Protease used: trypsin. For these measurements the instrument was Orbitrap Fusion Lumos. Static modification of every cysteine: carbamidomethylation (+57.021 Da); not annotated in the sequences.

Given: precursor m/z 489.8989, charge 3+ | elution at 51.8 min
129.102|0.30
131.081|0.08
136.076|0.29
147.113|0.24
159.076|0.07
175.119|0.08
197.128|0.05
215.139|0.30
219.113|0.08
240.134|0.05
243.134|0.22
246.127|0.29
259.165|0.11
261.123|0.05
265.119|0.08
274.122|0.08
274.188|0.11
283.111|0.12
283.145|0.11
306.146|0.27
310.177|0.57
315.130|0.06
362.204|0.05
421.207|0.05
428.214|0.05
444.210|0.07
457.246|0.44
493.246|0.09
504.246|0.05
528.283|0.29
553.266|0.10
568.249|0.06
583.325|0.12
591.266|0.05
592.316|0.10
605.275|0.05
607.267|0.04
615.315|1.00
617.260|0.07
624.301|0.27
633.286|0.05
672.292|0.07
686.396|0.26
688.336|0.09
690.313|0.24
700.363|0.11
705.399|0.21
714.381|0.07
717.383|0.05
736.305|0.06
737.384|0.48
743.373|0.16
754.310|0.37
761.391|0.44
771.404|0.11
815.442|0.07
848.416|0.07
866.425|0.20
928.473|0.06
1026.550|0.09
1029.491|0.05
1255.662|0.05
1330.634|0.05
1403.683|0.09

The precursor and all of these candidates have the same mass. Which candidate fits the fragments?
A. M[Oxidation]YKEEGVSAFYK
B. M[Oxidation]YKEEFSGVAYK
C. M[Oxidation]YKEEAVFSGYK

Choose A, M[Oxidation]YKEEGVSAFYK. Count the b and y ions that match: 10 for A, 5 for B and 6 for C.

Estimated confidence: 0.99
Assigned peaks:
615.315,y5
310.177,y2
457.246,y3
754.310,b6
129.102,y1-H2O
528.283,y4
136.076,immonium Y
306.146,int SAF
690.313,b6-CH4SO
147.113,y1
283.111,a2
771.404,y7
444.210,int KEEG
714.381,y6
736.305,b6-H2O
568.249,b4
421.207,int YKE
1029.491,y9
504.246,b4-CH4SO
633.286,b5-CH4SO